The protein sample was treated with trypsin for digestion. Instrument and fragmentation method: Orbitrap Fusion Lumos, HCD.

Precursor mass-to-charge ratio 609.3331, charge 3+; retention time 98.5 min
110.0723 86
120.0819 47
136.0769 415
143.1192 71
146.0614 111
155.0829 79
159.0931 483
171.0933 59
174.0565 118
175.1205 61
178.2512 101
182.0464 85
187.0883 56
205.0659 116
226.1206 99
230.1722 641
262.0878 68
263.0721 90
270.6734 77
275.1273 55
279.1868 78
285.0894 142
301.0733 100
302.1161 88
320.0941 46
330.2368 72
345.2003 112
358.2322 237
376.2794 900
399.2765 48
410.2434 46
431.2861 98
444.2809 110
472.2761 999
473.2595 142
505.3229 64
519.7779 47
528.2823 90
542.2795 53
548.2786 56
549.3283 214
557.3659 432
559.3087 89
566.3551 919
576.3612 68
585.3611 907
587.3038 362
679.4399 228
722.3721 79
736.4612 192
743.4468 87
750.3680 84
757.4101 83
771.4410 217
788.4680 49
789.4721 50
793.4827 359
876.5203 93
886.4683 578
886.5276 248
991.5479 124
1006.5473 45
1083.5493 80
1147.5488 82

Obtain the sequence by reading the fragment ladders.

Taking the precursor at m/z 609.3331 with its charge of 3+, we get a neutral mass of 1824.977 Da.

y ladder as read from the C-terminus, with water plus a proton (19.018) as the base:
y1 376.2794: +357.2616 = K(+229.16)
y2 566.3551: +190.0757 = W(+3.99)
y3 679.4399: +113.0848 = L/I
y4 736.4612: +57.0213 = G
y5 793.4827: +57.0215 = G
How far from the last y ion to MH+? 1032.50 = an unread stretch

The b-ion series, read from the N-terminus, with a start of 1.007 (one proton):
b1 358.2322: +357.2249 = Q with the terminal +229.16
b2 472.2761: +114.0439 = N
b3 585.3611: +113.0850 = L/I
b4 771.4410: +186.0799 = W
b5 886.4683: +115.0273 = D
b 1147.5488: +261.0805 = tentatively C(+57.02) + T, or M(+15.99) + N, order unknown
From the final b ion to the full peptide (MH+, water subtracted): 660.43 = an unread stretch

Joining the ladders at b 886.4683 and y 793.4827: 147.04 = M(+15.99)

It matches [TMT6plex]-QNIWDM[Oxidation]GGLW[Trp->Kynurenin]K[TMT6plex], which is 1824.960 Da by calculation. The steps do not tell L from I, so the letters chosen there are not shown by the ladders.

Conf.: highly likely
Explained peaks: 376.2794: y(1), 566.3551: y(2), 679.4399: y(3), 736.4612: y(4), 793.4827: y(5), 528.2823: y(7)++, 358.2322: b(1), 472.2761: b(2), 585.3611: b(3), 771.4410: b(4), 886.4683: b(5), 1147.5488: b(8), 549.3283: y(2)-NH3, 876.5203: y(6)-CH4SO, 991.5479: y(7)-CH4SO, 1083.5493: b(8)-CH4SO, 330.2368: a(1), 444.2809: a(2), 557.3659: a(3), 743.4468: a(4), 205.0659: M[Oxidation]G internal, 262.0878: M[Oxidation]GG internal, 263.0721: DM[Oxidation] internal, 302.1161: WD internal, 320.0941: DM[Oxidation]G internal, 159.0931: imm(W), 230.1722: cleaved tag